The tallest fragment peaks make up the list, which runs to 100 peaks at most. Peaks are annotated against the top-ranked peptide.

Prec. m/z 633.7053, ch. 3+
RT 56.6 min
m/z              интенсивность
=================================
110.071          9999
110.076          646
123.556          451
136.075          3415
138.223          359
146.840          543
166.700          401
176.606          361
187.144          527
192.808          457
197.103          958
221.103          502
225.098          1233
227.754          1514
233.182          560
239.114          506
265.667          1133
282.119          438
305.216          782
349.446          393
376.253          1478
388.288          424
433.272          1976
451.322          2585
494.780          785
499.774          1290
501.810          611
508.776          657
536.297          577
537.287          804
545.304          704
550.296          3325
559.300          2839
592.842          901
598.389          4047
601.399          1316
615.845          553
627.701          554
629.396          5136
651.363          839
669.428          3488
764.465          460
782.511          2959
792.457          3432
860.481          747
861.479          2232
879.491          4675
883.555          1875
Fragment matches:
immonium H	110.071
b(4)	629.396
b(6)	879.491
y(2)	598.389
y(3)	669.428
b(5)	792.457
immonium Y	136.075
b(8)-H2O++	550.296
y(4)	782.511
b(8)++	559.300
y(1)	451.322
b(6)-H2O	861.479
b(2)	433.272
y(5)	883.555
b(1)	376.253
a(4)	601.399
b(7)-H2O++	499.774
internal SH	225.098
internal SH-CO	197.103
b(10)++	651.363
whole tag	305.216
b(7)++	508.776
y(6)-H2O++	501.810
precursor-H2O+++	627.701
b(9)++	615.845
internal HT	239.114
internal HT-H2O	221.103
a(5)	764.465
Rank 1: [TMTpro]-AGPVYSHTLAFK[TMTpro]
Certainty: firm
Not ruled out: n/a
Modifications: a TMTpro tag on the N-terminus and a TMTpro tag on K12 | Monoisotopic mass: 1898.0911 Da | Precursor error: +1.6 ppm | Intensity explained: 83% | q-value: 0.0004 | From protein: TELO2-interacting protein 1 homolog (TTI1, O43156) | Position in protein: 970-981 | Taxon: Homo sapiens | Neutral mass: 1898.094 Da

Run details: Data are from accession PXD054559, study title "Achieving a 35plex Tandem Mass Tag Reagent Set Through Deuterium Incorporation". The sample was obtained from Homo sapiens. The sample: material: cells. Protease for the digest: trypsin. For these spectra the fragmentation method was HCD.